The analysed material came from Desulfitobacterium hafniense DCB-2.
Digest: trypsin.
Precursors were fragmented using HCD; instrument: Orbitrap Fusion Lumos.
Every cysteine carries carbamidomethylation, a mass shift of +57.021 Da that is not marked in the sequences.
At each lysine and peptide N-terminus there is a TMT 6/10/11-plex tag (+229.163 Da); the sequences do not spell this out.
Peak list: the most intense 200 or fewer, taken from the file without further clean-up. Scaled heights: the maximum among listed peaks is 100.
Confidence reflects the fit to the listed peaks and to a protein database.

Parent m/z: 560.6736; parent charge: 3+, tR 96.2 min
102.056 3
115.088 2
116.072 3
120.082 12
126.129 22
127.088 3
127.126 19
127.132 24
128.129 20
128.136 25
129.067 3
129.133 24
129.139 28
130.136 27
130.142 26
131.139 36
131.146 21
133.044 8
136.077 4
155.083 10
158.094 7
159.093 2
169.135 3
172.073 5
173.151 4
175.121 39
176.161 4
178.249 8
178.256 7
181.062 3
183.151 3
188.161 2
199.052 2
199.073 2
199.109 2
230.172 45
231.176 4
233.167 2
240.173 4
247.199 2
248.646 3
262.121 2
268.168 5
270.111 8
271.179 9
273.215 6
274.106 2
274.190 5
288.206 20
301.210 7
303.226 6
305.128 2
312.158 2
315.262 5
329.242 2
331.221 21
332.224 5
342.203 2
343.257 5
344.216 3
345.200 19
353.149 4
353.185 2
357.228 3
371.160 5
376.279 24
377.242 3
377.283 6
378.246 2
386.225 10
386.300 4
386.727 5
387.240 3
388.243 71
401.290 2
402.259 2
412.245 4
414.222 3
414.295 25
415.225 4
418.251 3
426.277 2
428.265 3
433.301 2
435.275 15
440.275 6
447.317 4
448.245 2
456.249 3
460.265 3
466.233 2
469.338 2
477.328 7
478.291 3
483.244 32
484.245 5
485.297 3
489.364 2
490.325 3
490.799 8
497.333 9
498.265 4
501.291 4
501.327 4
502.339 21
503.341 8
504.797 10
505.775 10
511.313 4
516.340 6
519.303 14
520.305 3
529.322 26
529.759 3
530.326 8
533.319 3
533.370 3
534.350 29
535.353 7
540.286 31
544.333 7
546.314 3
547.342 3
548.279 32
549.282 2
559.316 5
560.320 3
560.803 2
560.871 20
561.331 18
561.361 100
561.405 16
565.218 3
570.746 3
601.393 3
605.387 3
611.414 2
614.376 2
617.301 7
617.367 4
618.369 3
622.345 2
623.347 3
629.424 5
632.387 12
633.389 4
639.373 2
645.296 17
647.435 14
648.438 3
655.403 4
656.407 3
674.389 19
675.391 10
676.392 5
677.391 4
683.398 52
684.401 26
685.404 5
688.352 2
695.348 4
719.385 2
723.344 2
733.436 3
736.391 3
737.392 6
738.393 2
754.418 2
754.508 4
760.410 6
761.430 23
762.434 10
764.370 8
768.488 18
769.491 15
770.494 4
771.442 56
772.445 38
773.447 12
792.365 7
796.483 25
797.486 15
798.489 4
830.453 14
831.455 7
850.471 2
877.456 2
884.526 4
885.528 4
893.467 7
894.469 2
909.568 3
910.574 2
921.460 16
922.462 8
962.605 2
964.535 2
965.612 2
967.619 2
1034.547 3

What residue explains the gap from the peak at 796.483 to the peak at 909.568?
The match is leucine or isoleucine (L/I): gap 113.085, residue mass 113.084.

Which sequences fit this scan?
1) TPTPGILPGDTLIR - 0.99

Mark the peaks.
771.442 (y_7), 683.398 (b_5), 230.172 (whole tag), 175.121 (y_1), 772.445 (y_7 iso1), 131.139 (tag reporter), 129.139 (tag reporter), 130.136 (tag reporter), 684.401 (b_5 iso1), 130.142 (tag reporter), 529.322 (b_3), 128.136 (tag reporter), 796.483 (b_6), 127.132 (tag reporter), 129.133 (tag reporter), 126.129 (tag reporter), 331.221 (b_1), 502.339 (y_4), 131.146 (tag reporter), 288.206 (y_2), 128.129 (tag reporter), 674.389 (y_6), 127.126 (tag reporter), 768.488 (a_6), 797.486 (b_6 iso1), 769.491 (a_6 iso1), 519.303 (y_10-NH3++), 773.447 (y_7 iso2), 386.225 (y_7++), 675.391 (y_6 iso1), 271.179 (y_2-NH3), 270.111 (int PGD), 490.799 (y_9-NH3++), 530.326 (b_3 iso1), 503.341 (y_4 iso1), 158.094 (y_1-NH3), 303.226 (a_1), 685.404 (b_5 iso2), 386.727 (y_7++ iso1), 268.168 (int PGI), 371.160 (int PGDT), 676.392 (y_6 iso2), 332.224 (b_1 iso1), 484.245 (int PGDTL), 655.403 (a_5), 770.494 (a_6 iso2), 798.489 (b_6 iso2), 511.313 (b_3-H2O), 884.526 (y_8), 231.176 (whole tag iso1), 677.391 (y_6 iso3), 617.367 (y_5), 501.327 (a_3), 885.528 (y_8 iso1), 418.251 (y_12+++), 909.568 (b_7), 656.407 (a_5 iso1), 618.369 (y_5 iso1), 353.185 (int PTPG), 401.290 (y_3), 910.574 (b_7 iso1), 274.106 (int GDT), 754.418 (y_7-NH3)